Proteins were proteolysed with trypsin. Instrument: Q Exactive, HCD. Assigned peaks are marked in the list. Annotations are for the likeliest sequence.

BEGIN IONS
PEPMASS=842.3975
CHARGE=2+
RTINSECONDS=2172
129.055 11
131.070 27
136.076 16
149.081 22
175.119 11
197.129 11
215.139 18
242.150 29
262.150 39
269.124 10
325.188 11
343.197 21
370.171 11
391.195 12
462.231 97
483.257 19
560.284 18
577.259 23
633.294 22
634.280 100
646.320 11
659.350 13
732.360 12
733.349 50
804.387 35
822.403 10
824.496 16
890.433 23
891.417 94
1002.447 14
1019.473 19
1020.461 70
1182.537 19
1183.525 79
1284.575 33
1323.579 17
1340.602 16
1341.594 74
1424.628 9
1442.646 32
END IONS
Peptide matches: unassigned